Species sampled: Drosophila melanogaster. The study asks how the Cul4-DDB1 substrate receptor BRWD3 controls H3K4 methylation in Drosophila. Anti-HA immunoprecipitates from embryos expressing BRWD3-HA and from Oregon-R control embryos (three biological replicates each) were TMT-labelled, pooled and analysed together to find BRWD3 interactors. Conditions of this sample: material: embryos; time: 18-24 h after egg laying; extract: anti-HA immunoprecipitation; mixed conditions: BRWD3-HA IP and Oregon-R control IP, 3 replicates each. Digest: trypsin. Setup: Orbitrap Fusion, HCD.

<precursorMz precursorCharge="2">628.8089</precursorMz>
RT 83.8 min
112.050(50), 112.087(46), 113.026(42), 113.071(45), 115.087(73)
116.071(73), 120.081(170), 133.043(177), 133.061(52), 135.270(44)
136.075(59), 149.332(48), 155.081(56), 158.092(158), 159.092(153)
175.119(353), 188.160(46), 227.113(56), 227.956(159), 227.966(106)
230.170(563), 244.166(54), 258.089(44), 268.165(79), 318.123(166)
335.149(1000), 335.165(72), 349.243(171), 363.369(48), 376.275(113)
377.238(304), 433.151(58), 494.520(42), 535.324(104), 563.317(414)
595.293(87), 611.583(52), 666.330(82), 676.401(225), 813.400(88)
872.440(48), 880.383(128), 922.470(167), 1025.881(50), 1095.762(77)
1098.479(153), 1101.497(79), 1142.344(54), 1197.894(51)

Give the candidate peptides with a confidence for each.
[+229.1629]-FWLMDC[+57.0215]R
Reliability: highly likely
Competing matches: -

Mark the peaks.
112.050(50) n/a, 112.087(46) immonium R-NH3, 113.026(42) n/a, 113.071(45) n/a, 115.087(73) n/a
116.071(73) n/a, 120.081(170) immonium F, 133.043(177) immonium C(cam), 133.061(52) n/a, 135.270(44) n/a
136.075(59) n/a, 149.332(48) n/a, 155.081(56) n/a, 158.092(158) y1-NH3, 159.092(153) immonium W
175.119(353) y1, 188.160(46) n/a, 227.113(56) n/a, 227.956(159) n/a, 227.966(106) n/a
230.170(563) tag ion, 244.166(54) n/a, 258.089(44) n/a, 268.165(79) n/a, 318.123(166) y2-NH3
335.149(1000) y2, 335.165(72) n/a, 349.243(171) a1, 363.369(48) n/a, 376.275(113) n/a
377.238(304) b1, 433.151(58) y3-NH3, 494.520(42) n/a, 535.324(104) a2, 563.317(414) b2
595.293(87) n/a, 611.583(52) n/a, 666.330(82) n/a, 676.401(225) b3, 813.400(88) n/a
872.440(48) n/a, 880.383(128) y6, 922.470(167) b5, 1025.881(50) n/a, 1095.762(77) n/a
1098.479(153) n/a, 1101.497(79) n/a, 1142.344(54) n/a, 1197.894(51) n/a

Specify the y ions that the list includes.
y1, y2 and y6.

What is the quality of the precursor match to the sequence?
We calculate m/z 628.8095, so the error is -1.0 ppm.